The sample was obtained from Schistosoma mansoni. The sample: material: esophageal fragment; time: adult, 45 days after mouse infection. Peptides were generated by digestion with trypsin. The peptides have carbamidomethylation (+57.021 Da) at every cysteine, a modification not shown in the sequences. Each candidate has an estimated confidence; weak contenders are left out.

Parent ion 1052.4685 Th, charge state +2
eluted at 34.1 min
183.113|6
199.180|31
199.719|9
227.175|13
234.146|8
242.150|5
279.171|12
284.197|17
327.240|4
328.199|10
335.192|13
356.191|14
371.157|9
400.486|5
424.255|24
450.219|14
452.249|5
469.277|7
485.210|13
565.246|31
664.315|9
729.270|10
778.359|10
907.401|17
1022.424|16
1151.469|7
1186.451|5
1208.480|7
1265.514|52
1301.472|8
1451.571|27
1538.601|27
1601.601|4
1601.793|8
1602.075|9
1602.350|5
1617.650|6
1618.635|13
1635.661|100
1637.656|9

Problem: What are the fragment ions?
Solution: 234.146 = y2; 335.192 = y3; 450.219 = y4; 565.246 = y5; 664.315 = y6; 778.359 = y7; 907.401 = y8; 1022.424 = y9; 1151.469 = y10; 1208.480 = y11; 1265.514 = y12; 1451.571 = y14; 1538.601 = y15; 1635.661 = y16; 227.175 = b2; 284.197 = b3; 469.277 = b5; 1617.650 = y16-H2O; 1618.635 = y16-NH3; 452.249 = b5-NH3; 199.180 = a2; 242.150 = int. IGA; 356.191 = int. IGAN; 371.157 = int. PSGE

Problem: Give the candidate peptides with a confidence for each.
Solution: LIGANPSGEGGEDENVDDTSK
Certainty: 0.99

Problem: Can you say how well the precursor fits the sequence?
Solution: Calc. m/z 1052.4693, error -0.7 ppm.

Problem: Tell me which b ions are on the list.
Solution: b2, b3 and b5.

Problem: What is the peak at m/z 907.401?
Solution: Peak m/z 907.401 -> y8: the last 8 residues (ENVDDTSK), charge 1+.

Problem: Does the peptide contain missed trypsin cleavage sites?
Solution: No, none.